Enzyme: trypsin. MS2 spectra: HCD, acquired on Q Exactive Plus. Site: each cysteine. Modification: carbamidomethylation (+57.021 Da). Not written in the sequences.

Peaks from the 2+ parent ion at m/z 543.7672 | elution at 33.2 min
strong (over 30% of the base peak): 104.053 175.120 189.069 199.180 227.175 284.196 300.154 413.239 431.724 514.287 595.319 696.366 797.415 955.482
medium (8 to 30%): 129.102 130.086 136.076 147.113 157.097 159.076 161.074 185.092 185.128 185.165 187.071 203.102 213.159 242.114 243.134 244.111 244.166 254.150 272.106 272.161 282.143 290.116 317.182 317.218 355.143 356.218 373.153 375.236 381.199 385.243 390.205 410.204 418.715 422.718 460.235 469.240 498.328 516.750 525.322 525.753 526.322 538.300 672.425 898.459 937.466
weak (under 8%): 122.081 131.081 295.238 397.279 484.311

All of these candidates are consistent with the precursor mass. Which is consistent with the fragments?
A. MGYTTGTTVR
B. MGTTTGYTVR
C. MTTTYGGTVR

B

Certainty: high, 99%
Interpreted peaks: y6 (696.37), y9 (955.48), y5 (595.32), immonium M (104.05), y7 (797.42), b2 (189.07), y1 (175.12), y8 (898.46), y9-H2O(2+) (469.24), y3 (375.24), b3 (290.12), y4 (538.30), internal-TT-H2O (185.09), y9-H2O (937.47), b3-H2O (272.11), internal-GT (159.08), y7-H2O(2+) (390.21), internal-TT (203.10), a2 (161.07), b4-H2O (373.15), immonium Y (136.08), internal-GT-CO (131.08)